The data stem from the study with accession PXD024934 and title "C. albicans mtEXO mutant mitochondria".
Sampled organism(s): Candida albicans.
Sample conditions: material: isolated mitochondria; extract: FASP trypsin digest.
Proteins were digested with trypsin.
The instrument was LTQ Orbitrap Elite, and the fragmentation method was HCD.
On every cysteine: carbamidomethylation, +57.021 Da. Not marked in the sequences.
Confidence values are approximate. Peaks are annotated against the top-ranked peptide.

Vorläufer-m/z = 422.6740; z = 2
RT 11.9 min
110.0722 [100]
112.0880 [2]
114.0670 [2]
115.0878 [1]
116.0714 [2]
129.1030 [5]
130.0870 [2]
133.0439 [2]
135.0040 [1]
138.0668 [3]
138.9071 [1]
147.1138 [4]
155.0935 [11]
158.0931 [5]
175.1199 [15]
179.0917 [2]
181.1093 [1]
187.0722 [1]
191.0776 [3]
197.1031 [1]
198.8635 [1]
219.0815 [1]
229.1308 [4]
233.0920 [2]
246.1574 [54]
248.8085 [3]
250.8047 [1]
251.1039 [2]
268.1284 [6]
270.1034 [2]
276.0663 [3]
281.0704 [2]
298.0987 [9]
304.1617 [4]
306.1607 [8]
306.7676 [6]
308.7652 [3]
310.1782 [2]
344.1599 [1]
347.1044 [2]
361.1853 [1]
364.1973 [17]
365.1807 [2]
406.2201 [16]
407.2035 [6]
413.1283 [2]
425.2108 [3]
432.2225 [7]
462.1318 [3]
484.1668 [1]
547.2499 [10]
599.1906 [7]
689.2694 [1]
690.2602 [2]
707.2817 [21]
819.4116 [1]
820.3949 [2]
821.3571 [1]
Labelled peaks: y1 175.12 | y2 246.16 | y3 361.19 | y4 432.22 | y5 547.25 | y6 707.28 | b2 298.10 | b3 413.13 | b4 484.17 | b5 599.19 | y1-NH3 158.09 | y2-NH3 229.13 | y3-NH3 344.16 | y6-H2O 689.27 | y6-NH3 690.26 | a2 270.10 | int. DA 187.07 | int. CD 276.07 | int. CDA 347.10 | int. CDAD 462.13 | Imm-H 110.07 | Imm-R-NH3 112.09 | Imm-C(cam) 133.04
First choice: HCDADAR
Chance of being right: 0.99
Other possibilities: n/a
Calculated monoisotopic mass: 843.3293 Da; Intensity explained: 66%; Bonds covered: 6 of 6; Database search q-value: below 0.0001; From protein: Mic17p (CAALFM_C600920WA, Q59WV9); Location: 112-118; Taxon: Candida albicans; Precursor neutral mass: 843.333 Da